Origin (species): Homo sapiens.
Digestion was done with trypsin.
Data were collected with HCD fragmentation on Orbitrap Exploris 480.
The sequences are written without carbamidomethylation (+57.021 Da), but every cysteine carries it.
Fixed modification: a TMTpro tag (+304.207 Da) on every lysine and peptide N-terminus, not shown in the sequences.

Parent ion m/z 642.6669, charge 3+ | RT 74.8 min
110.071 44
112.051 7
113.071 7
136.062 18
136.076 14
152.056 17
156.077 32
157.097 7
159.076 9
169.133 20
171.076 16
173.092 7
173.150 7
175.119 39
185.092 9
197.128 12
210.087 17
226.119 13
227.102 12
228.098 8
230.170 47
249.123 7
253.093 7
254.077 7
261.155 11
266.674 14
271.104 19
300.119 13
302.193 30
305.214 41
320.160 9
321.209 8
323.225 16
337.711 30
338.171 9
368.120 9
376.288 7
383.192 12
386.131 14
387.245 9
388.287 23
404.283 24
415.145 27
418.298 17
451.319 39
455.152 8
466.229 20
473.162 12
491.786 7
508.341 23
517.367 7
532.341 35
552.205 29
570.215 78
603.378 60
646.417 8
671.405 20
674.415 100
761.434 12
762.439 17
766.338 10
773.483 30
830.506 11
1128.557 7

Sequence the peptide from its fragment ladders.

For precursor m/z 642.6669 and charge 3+: neutral mass 1924.979 Da.

y fragments, read from the C-terminus, starting with one water and one proton (19.018):
y1 156.077: +137.059 = H
y2 271.104: +115.027 = a mass that would fit D
y3 386.131: +115.027 = D
y4 473.162: +87.031 = S
y5 570.215: +97.053 = P
y7 766.338: +196.123 = a mass that would fit P + V
Final y -> MH+: 1159.65 = a stretch that the mass alone does not identify

Series: b; read from: N-terminus; start: a proton (1.007):
b1 404.283: +403.276 = V with the terminal +304.21
b2 532.341: +128.058 = Q
b3 603.378: +71.037 = A
b4 674.415: +71.037 = A
b5 773.483: +99.068 = V
b6 830.506: +57.023 = G

b 830.506 plus y 766.338 differs from the neutral mass plus two protons by 330.15 = a stretch that the mass alone does not identify

Putting the steps together: VQAAVG(330.15 Da)(196.123 Da)PSD(115.027 Da)H. This is not a full sequence.

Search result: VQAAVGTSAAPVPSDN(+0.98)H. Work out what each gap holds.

- TSAA: calculated 330.154, observed 330.15
- PV: calculated 196.121, observed 196.123
- N(+0.98): calculated 115.027, observed 115.027
The peptide's calculated mass is 1924.982 Da.

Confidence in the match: 0.99
Labelled peaks:
- imm. H, 110.071
- y1, 156.077
- internal VG, 157.097
- internal GT, 159.076
- internal PV-CO, 169.133
- internal PS, 185.092
- internal PV, 197.128
- y2-H2O, 253.093
- y2-NH3, 254.077
- y2, 271.104
- internal PSD, 300.119
- cleaved tag, 305.214
- y3-H2O, 368.120
- a1, 376.288
- y3, 386.131
- b1, 404.283
- internal PSDN(+0.98), 415.145
- y4-H2O, 455.152
- y4, 473.162
- b2, 532.341
- y5-H2O, 552.205
- y5, 570.215
- b3, 603.378
- a4, 646.417
- b4, 674.415
- y7, 766.338
- b5, 773.483
- b6, 830.506